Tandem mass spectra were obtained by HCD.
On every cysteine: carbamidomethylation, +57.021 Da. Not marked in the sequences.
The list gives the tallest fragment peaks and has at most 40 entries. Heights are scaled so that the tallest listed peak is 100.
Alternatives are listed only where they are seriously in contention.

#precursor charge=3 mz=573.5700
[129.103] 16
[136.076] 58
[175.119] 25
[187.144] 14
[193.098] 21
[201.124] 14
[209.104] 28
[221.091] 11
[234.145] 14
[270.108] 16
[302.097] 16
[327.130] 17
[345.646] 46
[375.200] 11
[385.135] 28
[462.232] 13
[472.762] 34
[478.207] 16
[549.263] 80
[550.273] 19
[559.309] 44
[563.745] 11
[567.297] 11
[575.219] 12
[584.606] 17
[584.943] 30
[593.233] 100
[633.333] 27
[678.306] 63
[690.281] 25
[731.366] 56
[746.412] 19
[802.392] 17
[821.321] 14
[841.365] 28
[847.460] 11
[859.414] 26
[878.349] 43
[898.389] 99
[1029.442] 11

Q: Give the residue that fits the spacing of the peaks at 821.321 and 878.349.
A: Gap: 57.028 | Match: glycine (G) | Residue mass: 57.021

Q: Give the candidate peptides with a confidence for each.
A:
#1 HAPGDDPMGYESSAER	0.90

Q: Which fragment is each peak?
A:
593.233	b6
898.389	y8
549.263	y5
678.306	y6
136.076	imm(Y)
345.646	b7 2+
878.349	b9
385.135	internal PGDD
209.104	b2
841.365	y7
175.119	y1
690.281	b7
193.098	internal GY-CO
478.207	b5
270.108	internal PGD
821.321	b8
462.232	y4
575.219	b6-H2O
375.200	y3
221.091	internal GY
563.745	y10 2+
1029.442	y9

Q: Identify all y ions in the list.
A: y1, y3, y4, y5, y6, y7, y8, y9 and y10.